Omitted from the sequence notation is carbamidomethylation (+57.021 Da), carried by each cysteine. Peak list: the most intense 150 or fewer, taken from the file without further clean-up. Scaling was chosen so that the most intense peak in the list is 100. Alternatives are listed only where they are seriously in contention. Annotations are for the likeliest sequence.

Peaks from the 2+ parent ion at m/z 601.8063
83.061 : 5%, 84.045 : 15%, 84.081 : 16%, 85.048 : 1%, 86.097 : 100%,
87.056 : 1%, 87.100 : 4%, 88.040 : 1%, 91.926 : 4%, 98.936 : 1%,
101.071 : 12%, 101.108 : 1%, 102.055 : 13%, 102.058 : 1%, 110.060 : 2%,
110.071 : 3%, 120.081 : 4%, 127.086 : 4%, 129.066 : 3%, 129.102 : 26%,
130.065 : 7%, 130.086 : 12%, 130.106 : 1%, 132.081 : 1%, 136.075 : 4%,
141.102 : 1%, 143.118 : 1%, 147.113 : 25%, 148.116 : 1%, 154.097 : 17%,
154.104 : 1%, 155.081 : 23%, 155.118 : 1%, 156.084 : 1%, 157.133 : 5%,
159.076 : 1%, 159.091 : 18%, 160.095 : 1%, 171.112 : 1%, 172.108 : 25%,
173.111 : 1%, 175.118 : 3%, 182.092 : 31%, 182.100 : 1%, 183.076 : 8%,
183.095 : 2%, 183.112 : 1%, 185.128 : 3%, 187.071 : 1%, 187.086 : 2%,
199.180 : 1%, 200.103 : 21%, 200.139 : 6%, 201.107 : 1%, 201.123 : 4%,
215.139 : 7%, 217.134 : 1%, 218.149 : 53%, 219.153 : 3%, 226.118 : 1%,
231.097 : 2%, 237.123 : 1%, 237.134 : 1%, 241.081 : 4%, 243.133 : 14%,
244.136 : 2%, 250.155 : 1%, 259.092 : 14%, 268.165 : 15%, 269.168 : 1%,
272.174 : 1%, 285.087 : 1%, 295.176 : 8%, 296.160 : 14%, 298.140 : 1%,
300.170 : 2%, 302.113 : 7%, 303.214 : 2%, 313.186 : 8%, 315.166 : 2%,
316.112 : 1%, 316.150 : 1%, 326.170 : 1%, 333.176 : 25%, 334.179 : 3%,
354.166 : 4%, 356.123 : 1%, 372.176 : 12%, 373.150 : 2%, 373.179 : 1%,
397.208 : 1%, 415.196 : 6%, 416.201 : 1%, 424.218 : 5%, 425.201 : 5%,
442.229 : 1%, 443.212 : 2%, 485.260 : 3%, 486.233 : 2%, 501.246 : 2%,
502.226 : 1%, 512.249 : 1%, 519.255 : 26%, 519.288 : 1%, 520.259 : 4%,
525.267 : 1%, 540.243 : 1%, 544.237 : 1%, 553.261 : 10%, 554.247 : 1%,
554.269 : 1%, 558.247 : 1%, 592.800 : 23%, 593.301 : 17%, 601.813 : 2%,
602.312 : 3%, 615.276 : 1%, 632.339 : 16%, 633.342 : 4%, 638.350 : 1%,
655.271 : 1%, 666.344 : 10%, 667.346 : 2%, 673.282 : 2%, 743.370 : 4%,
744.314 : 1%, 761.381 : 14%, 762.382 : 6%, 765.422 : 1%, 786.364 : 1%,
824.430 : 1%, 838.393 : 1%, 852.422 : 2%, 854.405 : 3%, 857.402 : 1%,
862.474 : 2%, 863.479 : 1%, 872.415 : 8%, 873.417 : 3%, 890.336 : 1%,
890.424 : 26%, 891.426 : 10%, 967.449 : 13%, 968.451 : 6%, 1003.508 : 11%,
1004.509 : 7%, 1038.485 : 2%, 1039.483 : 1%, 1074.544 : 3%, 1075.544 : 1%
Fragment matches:
- 147.113: y1 +K
- 218.149: y2 +A
- 333.176: y3 +D
- 519.255: y4 +W
- 632.339: y5 +L
- 761.381: y6 +E
- 890.424: y7 +E
- 1003.508: y8 +I
- 1074.544: y9 +A
- 200.103: b2 +QA
- 313.186: b3 +I
- 442.229: b4 +E
- 129.102: y1-H2O
- 130.086: y1-NH3
- 200.139: y2-H2O
- 201.123: y2-NH3
- 315.166: y3-H2O
- 316.150: y3-NH3
- 501.246: y4-H2O
- 502.226: y4-NH3
- 743.370: y6-H2O
- 872.415: y7-H2O
- 182.092: b2-H2O
- 183.076: b2-NH3
- 295.176: b3-H2O
- 296.160: b3-NH3
- 424.218: b4-H2O
- 425.201: b4-NH3
- 553.261: b5-H2O
- 554.247: b5-NH3
- 666.344: b6-H2O
- 852.422: b7-H2O
- 967.449: b8-H2O
- 1038.485: b9-H2O
- 101.071: a1
- 172.108: a2
- 592.800: parent-H2O(2+)
- 157.133: internal-AI-CO
- 159.076: internal-DA-CO
- 185.128: internal-AI
- 187.071: internal-DA
- 215.139: internal-IE-CO
- 231.097: internal-EE-CO
- 241.081: internal-EE-H2O
- 243.133: internal-IE
- 259.092: internal-EE
- 272.174: internal-LW-CO
- 300.170: internal-LW
- 302.113: internal-WD
- 354.166: internal-IEE-H2O
- 372.176: internal-IEE
- 373.150: internal-WDA
- 415.196: internal-LWD
- 443.212: internal-AIEE
- 485.260: internal-IEEL
- 486.233: internal-LWDA
- 544.237: internal-ELWD
- 84.045: imm(E-H2O)
- 84.081: imm(K-NH3)
- 86.097: imm(L/I)
- 88.040: imm(D)
- 101.108: imm(K)
- 102.055: imm(E)
- 159.091: imm(W)
- 85.048: imm(E-H2O) iso1
- 87.100: imm(L/I) iso1
- 130.106: y1-H2O iso1
- 148.116: y1 iso1
- 160.095: imm(W) iso1
- 173.111: a2 iso1
- 183.095: b2-H2O iso1
- 201.107: b2 iso1
- 219.153: y2 iso1
- 244.136: internal-IE iso1
- 334.179: y3 iso1
- 373.179: internal-IEE iso1
- 416.201: internal-LWD iso1
- 520.259: y4 iso1
- 554.269: b5-H2O iso1
- 593.301: parent-H2O(2+) iso1
- 633.342: y5 iso1
- 667.346: b6-H2O iso1
- 762.382: y6 iso1
- 873.417: y7-H2O iso1
- 891.426: y7 iso1
- 968.451: b8-H2O iso1
- 1004.509: y8 iso1
- 1039.483: b9-H2O iso1
- 1075.544: y9 iso1
Candidate: QAIEELWDAK
Confidence in the match: very strong, 99%
Modified residues: none | Calculated monoisotopic mass: 1201.5979 Da | Precursor mass error: +0.1 ppm | Explained intensity: 85% | Bonds covered: 9 of 9 | Protein: Phenylacetate--CoA ligase (Cthe_2792, A3DJ62) | Protein's organism: Acetivibrio thermocellus | Measured neutral mass: 1201.598 Da

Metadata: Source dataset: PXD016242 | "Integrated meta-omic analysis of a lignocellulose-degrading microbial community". Conditions of this sample: organism: SEM1b microbial consortium (Ruminiclostridium thermocellum, Coprothermobacter proteolyticus, Methanothermobacter thermautotrophicus and others); material: cells from culture; medium: spruce cellulose medium; time: 18 h. Peptides were produced with trypsin as the protease. Which instrument and fragmentation? Q Exactive and HCD.